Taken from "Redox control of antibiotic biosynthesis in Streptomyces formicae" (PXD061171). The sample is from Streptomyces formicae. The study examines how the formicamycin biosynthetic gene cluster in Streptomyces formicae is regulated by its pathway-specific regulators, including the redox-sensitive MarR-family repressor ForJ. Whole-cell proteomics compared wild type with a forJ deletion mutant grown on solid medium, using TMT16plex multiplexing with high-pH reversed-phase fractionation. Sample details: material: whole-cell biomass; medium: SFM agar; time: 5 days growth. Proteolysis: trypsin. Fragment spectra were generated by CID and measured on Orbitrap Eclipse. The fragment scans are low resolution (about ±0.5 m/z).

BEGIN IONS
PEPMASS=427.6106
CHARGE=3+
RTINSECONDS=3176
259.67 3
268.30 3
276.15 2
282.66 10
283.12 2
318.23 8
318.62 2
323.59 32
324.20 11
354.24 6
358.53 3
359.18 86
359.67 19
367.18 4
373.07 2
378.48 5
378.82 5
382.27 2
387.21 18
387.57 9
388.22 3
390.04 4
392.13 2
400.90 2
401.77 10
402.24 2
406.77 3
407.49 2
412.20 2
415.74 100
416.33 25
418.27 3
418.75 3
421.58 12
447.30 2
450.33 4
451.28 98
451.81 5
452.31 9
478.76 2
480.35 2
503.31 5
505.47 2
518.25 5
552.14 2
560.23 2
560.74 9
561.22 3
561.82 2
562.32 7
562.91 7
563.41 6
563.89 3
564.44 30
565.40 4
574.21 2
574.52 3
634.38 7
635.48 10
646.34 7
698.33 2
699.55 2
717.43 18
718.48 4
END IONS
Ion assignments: 451.28 [y1 +K(tmtpro)] | 564.44 [y2 +L] | 282.66 [y2^2+] | 635.48 [y3 +A] | 318.23 [y3^2+] | 382.27 [y4^2+ +Q] | 447.30 [b2 +(tmtpro)-AA] | 518.25 [b3 +A] | 646.34 [b4 +Q] | 323.59 [b4^2+] | 717.43 [b5 +A] | 359.18 [b5^2+] | 415.74 [b6^2+ +L] | 421.58 [p-H2O^3+] | 565.40 [y2 isotope] | 718.48 [b5 isotope]
Suggested sequence: (tmtpro)-AAAQALK(tmtpro) [confident]
Calculated monoisotopic mass: 1279.8109 Da; Matched intensity: 64%; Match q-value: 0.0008; Measured neutral mass: 1279.810 Da; Order not fixed by the main ion series: A1-A2